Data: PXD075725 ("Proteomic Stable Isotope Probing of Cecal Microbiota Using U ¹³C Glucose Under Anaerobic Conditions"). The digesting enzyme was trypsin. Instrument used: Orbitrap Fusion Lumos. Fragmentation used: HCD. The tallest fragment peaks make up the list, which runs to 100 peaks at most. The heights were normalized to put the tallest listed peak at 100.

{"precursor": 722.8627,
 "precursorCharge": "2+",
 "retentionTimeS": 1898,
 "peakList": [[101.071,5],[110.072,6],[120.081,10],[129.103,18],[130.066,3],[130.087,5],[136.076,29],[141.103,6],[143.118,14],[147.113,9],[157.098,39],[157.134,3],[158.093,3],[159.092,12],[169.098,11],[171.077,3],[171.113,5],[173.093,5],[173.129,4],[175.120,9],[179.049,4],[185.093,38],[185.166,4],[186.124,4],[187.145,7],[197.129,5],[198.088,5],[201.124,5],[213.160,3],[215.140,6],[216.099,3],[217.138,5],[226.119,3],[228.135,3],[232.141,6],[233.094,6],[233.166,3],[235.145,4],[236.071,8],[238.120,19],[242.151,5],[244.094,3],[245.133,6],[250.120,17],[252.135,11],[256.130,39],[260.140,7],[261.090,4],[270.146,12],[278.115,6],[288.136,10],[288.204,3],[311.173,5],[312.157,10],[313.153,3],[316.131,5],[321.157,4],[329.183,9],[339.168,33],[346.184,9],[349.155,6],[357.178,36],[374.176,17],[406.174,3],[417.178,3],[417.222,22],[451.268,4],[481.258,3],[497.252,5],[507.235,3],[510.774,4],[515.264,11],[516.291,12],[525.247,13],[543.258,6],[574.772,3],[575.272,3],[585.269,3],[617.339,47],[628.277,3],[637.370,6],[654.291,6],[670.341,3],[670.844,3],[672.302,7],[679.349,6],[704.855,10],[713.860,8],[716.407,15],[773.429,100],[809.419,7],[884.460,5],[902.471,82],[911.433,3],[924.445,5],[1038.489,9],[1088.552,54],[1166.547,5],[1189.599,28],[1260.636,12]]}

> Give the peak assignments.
[(141.103, "PA-CO internal"), (143.118, "VA-CO internal"), (157.098, "a2+"), (158.093, "y1-NH3+"), (159.092, "immonium W"), (169.098, "PA internal"), (171.113, "VA internal"), (173.093, "AT internal"), (173.129, "VT-CO internal"), (175.120, "y1+"), (185.093, "b2+"), (201.124, "VT internal"), (228.135, "a3+"), (232.141, "y2+"), (238.120, "b3-H2O+"), (252.135, "PAT-H2O internal"), (256.130, "b3+"), (260.140, "TW-CO internal"), (270.146, "PAT internal"), (288.136, "TW internal"), (316.131, "WE internal"), (329.183, "a4+"), (339.168, "b4-H2O+"), (346.184, "y3+"), (357.178, "b4+"), (417.178, "TWE internal"), (417.222, "y4+"), (515.264, "a5+"), (516.291, "y5+"), (525.247, "b5-H2O+"), (543.258, "b5+"), (585.269, "PATWE internal"), (617.339, "y6+"), (654.291, "b6-H2O+"), (670.341, "y13-H2O++"), (670.844, "y13-H2O++ iso1"), (672.302, "b6+"), (679.349, "y13++"), (713.860, "precursor-H2O++"), (716.407, "y7+"), (773.429, "y8+"), (884.460, "y9-H2O+"), (902.471, "y9+"), (911.433, "b9-H2O+"), (1088.552, "y10+"), (1189.599, "y11+"), (1260.636, "y12+")]

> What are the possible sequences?
SPATWEGVTVANGR (firm, 99%)

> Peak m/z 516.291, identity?
Ion y5+ is the peak at m/z 516.291: the last 5 residues (VANGR), charge 1+.

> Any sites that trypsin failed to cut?
None were missed.

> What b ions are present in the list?
b2, b3, b4, b5 and b6.

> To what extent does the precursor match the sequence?
Against the calculated m/z of 722.8626, the error is +0.1 ppm.